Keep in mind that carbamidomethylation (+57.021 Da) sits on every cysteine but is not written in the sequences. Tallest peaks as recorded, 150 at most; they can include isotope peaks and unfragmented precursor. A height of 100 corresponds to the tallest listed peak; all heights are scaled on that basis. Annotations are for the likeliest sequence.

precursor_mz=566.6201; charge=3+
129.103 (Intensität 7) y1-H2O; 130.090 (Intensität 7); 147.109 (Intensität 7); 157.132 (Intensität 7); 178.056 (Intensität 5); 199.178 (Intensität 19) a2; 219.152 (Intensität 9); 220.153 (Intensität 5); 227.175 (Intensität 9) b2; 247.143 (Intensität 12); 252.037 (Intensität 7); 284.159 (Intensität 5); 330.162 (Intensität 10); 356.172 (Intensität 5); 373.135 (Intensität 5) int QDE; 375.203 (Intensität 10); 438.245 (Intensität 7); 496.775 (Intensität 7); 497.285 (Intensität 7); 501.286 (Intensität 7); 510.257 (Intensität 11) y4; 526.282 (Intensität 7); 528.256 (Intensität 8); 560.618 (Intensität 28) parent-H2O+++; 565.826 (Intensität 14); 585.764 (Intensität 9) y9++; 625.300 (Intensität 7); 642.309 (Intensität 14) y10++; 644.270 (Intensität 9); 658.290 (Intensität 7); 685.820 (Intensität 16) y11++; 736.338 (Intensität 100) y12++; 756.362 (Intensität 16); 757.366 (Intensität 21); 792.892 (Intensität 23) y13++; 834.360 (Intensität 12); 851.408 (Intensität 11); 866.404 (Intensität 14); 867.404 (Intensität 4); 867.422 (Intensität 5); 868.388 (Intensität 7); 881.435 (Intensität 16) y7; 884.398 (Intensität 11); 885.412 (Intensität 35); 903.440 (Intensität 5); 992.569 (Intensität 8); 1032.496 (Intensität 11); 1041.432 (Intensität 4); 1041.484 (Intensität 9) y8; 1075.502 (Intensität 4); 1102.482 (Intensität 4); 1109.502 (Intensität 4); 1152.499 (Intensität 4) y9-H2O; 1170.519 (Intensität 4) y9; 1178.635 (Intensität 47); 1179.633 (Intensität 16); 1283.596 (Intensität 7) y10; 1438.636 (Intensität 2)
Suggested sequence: LLTSLECKQDEYAK (0.99)
Modifications: only the fixed ones | Formula: C73H120N18O26S | Monoisotopic mass: 1696.8342 Da | Precursor mass error: +2.5 ppm | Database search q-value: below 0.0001 | Measured neutral mass: 1696.838 Da | Order taken from the database: K8-D10, E11-K14

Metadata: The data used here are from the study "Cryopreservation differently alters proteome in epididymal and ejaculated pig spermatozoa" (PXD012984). The sample derives from Sus scrofa domesticus. Recorded for this sample: material: spermatozoa. Digestion of the proteins employed trypsin. The experiment used TripleTOF 5600 as its mass spectrometer.